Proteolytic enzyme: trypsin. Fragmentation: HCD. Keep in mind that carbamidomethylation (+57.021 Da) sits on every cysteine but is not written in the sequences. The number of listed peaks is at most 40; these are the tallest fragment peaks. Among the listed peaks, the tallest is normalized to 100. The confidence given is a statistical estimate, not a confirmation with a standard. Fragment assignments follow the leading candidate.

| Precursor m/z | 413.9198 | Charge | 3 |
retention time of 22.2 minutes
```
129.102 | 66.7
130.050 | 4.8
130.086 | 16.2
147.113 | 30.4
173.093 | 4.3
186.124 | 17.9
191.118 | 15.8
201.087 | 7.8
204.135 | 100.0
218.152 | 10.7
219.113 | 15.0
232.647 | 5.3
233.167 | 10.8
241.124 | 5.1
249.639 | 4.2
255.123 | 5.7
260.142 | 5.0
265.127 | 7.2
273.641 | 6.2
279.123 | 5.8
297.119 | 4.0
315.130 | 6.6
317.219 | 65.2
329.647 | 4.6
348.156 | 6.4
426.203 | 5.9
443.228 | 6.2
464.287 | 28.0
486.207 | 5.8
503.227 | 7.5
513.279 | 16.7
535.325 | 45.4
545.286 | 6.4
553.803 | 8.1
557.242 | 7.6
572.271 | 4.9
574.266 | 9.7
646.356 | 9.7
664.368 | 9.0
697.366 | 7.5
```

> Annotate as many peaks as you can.
147.113,y1 +K
218.152,y2 +A
317.219,y3 +V
513.279,b4
697.366,b6 +PS
129.102,y1-H2O
130.086,y1-NH3
191.118,b3-NH3++

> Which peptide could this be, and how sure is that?
LRQDPSLIVAK (almost certain, 99%)
Another precursor seems to contribute: MKENAEAFLGK, charge 3, m/z 413.21; its peaks: y2 204.135, b2 260.142, y4 464.287, b4 503.227, y5 535.325, b5 574.266, y6 664.368